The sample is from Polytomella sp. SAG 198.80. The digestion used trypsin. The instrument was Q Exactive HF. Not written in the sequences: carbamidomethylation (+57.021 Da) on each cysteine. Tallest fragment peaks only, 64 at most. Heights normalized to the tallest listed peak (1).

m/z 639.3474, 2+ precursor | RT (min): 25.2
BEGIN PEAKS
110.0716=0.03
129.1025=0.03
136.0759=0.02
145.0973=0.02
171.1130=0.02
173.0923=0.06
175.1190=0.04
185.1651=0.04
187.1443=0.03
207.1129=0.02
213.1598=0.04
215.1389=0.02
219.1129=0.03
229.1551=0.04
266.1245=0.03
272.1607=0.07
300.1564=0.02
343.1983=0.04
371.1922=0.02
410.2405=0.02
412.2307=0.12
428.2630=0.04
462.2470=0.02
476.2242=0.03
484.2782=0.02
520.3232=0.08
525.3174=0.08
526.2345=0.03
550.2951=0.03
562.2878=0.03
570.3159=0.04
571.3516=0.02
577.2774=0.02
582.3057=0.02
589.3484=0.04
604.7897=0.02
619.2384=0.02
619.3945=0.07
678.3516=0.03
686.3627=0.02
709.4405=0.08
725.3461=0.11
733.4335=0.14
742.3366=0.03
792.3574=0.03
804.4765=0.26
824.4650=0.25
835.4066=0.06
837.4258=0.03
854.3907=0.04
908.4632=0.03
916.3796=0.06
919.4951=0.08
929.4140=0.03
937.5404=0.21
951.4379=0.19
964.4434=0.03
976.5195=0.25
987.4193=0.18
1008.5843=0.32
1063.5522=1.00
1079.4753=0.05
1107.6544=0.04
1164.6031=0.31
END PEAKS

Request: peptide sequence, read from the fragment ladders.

The 2+ precursor at m/z 639.3474 corresponds to a neutral mass of 1276.680 Da.

y ladder from the C-terminus, baseline water + proton = 19.018:
y1 175.1190: +156.1012 = R
y? 520.3232: +345.2042 = an open gap
y? 619.3945: +99.0713 = V
y? 733.4335: +114.0390 = N
y? 804.4765: +71.0430 = A
y? 919.4951: +115.0186 = D
y? 976.5195: +57.0244 = G
y? 1063.5522: +87.0327 = S
y? 1164.6031: +101.0509 = T
From: last y ion; to: whole peptide (MH+); difference: 113.08 = L/I

That gives LTSGDANV(345.2042 Da)R; these steps do not settle the rest. Mass does not tell L from I, so L stands for either.

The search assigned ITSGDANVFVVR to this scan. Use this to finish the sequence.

The gap of 345.2042 is FVV, calculated 345.205.
Peptide mass: 1276.678 Da (calculated).

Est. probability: 99%
Assignments:
1063.55 → y10
1164.60 → y11
804.48 → y7
976.52 → y9
733.43 → y6
520.32 → y4
919.50 → y8
619.39 → y5
175.12 → y1
187.14 → a2
215.14 → b2